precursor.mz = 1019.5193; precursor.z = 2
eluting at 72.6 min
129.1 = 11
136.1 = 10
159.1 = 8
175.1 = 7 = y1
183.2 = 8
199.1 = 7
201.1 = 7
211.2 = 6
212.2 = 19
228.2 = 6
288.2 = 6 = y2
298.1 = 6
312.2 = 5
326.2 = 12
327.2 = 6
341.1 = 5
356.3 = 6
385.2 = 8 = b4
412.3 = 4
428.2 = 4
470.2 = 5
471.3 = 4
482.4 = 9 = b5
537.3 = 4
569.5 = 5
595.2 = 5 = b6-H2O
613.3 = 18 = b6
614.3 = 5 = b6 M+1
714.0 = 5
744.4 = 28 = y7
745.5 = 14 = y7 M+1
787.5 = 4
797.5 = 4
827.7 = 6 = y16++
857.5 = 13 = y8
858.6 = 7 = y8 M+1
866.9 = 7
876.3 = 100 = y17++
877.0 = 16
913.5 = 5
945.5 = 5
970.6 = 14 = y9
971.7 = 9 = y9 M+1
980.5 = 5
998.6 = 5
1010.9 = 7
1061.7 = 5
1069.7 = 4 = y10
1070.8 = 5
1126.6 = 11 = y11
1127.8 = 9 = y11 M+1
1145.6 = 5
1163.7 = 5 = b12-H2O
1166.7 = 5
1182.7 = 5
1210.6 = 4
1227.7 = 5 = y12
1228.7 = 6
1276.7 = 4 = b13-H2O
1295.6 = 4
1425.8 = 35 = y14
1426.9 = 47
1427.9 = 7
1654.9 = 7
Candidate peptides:
* DGDPPMPTTGVILPSGNTLR [0.99]
Molecular formula: C87H144N24O30S
Monoisotopic mass: 2037.0201 Da
Intensity explained: 51%
Protein match: FRY like transcription coactivator (Fryl, F8VQ05)
Residues: 465-484
Measured neutral mass: 2037.024 Da
Stretches of unproven order: D1-D3, P7-T8, P14-T18

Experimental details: Taxonomy: Mus musculus. Recorded for this sample: strain: Swiss; material: brain synaptic membrane fraction; time: postnatal day 15; extract: immunoprecipitation, on-bead tryptic digest. Peptides were generated by digestion with trypsin. For these measurements the instrument was Orbitrap Fusion Lumos and fragmentation was done by HCD. Fragment tolerance: 0.5 m/z.